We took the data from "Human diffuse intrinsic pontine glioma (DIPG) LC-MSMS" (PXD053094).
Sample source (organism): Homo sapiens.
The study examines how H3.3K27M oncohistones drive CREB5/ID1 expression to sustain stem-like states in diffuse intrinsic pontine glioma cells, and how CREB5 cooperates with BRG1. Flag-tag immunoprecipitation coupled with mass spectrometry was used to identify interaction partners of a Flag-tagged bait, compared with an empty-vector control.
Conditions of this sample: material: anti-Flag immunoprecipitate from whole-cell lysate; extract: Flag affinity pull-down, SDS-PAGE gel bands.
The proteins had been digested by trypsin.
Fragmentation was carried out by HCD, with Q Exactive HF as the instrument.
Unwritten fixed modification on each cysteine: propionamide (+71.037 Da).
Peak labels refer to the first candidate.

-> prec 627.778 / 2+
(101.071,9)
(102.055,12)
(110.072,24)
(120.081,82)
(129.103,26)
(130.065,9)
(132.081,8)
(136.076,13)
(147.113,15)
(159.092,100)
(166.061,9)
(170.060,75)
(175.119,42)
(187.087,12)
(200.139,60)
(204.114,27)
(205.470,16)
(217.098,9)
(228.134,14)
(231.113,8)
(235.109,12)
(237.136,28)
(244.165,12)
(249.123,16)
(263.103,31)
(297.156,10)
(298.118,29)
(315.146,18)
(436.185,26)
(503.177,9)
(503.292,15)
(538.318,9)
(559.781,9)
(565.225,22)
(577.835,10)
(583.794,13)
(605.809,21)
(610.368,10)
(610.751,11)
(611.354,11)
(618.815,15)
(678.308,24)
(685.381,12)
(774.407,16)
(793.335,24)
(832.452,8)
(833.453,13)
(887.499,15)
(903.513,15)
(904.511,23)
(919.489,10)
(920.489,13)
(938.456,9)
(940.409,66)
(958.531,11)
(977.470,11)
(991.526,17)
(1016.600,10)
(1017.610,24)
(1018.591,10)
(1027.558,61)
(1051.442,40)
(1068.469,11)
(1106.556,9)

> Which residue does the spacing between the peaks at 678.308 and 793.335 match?
That is a gap of 115.027, so it matches aspartate (D) (residue mass 115.027).

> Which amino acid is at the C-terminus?
K (lysine).

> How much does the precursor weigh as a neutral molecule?
1253.541 Da, which is the difference m/z − 1.00728 multiplied by 2.

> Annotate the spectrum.
101.071 imm Q | 102.055 imm E | 120.081 imm F | 129.103 y1-H2O | 147.113 y1 | 159.092 imm W | 298.118 b2-NH3 | 315.146 b2 | 436.185 y3 | 565.225 y4 | 678.308 y5 | 793.335 y6 | 940.409 y7 | 1051.442 y8-NH3 | 1068.469 y8

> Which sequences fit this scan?
WQFDIECDK (confident, 99%)

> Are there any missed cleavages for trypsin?
Zero missed sites.